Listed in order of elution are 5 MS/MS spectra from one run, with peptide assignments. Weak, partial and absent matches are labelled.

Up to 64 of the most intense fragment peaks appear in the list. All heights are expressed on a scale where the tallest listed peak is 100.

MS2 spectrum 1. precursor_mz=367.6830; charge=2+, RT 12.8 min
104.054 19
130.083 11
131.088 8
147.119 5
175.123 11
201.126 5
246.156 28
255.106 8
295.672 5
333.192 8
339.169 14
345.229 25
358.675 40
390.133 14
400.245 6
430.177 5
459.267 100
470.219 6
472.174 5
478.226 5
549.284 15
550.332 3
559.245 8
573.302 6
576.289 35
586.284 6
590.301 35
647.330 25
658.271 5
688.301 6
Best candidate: SGMNVAR [0.95]
Fragment ions: {"459.267": "y4", "358.675": "precursor-18^2", "246.156": "y2", "345.229": "y3", "647.330": "y6", "104.054": "immonium M"}

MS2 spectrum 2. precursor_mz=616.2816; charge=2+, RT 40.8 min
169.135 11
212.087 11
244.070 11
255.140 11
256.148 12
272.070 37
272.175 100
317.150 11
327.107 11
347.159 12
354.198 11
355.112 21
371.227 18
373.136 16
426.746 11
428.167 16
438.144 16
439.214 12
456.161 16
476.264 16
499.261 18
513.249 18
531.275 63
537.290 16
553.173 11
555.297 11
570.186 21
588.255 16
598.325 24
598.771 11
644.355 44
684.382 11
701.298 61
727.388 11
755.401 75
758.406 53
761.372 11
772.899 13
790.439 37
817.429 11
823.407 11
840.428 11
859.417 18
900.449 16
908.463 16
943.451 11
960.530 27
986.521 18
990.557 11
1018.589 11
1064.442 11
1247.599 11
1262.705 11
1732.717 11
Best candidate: no peptide assigned

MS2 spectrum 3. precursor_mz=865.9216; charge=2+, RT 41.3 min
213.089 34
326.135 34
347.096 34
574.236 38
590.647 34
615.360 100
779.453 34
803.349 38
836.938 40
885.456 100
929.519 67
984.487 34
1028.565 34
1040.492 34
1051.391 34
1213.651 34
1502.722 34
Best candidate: DIC(cam)EGQVNSLPGSINK [0.90]
Fragment ions: {"929.519": "y9", "1213.651": "y12", "1028.565": "y10", "1502.722": "y14"}

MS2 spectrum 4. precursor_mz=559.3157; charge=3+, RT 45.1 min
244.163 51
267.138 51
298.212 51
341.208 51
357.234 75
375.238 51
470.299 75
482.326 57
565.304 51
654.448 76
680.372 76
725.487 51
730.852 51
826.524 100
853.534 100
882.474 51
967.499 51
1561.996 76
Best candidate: IEGHQDAVTAALLIPK [0.75]
Fragment ions: {"826.524": "y8", "654.448": "y6", "680.372": "y13-17^2", "244.163": "y2", "298.212": "int. ALL", "725.487": "y7"}

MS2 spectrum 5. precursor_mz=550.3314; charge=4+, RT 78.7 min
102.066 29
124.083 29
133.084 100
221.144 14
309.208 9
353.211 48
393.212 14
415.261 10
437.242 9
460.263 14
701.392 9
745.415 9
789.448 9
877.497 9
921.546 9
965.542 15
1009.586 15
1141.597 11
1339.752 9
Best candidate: no confident match

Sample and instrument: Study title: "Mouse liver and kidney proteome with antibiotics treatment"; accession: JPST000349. The origin of the sample is Mus musculus. The study asks how dysbiosis (altered gut flora, for example after antibiotic treatment) changes protein levels in mouse liver and kidney, focusing on drug-metabolizing enzymes and transporters relevant to pharmacokinetics. Liver and kidney membrane fractions (crude and plasma membrane), digested and analysed on a TripleTOF 5600 in information-dependent acquisition mode. Experimental condition: material: kidney. Digestion of the proteins employed trypsin. Instrument of acquisition: TripleTOF 5600.